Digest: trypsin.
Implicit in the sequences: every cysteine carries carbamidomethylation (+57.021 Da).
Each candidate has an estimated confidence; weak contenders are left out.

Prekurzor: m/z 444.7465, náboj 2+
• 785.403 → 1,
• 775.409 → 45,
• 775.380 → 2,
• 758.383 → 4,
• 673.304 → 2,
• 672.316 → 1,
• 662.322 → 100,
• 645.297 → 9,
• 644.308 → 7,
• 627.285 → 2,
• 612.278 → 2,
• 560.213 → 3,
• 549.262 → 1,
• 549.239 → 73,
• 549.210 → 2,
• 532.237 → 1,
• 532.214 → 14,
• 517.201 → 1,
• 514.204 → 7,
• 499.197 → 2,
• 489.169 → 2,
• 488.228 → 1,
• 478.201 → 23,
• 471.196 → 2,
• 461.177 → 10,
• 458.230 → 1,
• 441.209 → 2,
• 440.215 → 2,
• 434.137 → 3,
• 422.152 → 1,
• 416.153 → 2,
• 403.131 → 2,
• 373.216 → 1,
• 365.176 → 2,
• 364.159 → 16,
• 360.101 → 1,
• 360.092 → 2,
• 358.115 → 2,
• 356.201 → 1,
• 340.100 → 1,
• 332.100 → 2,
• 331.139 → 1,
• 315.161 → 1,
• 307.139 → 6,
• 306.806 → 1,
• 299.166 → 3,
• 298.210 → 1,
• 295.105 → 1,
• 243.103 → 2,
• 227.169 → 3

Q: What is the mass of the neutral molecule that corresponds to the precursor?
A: It is 887.478 Da, since (m/z − 1.00728) × 2 gives that value.

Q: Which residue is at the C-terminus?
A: Lysine (K)

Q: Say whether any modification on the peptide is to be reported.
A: Modifications to report: none.

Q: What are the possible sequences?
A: ILIANGCK
Assignment confidence: 99%
Other candidates: nothing close

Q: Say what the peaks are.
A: 227.169 = b2; 298.210 = internal LIA; 299.166 = internal IAN; 307.139 = y2; 332.100 = internal NGC; 364.159 = y3; 461.177 = y4-NH3; 478.201 = y4; 532.214 = y5-NH3; 549.239 = y5; 645.297 = y6-NH3; 662.322 = y6; 758.383 = y7-NH3; 775.409 = y7

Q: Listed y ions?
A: y2, y3, y4, y5, y6 and y7.

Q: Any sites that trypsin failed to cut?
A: No.

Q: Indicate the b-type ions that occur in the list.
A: b2.

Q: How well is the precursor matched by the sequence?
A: m/z calculated: 444.7522. Resulting error: -12.8 ppm.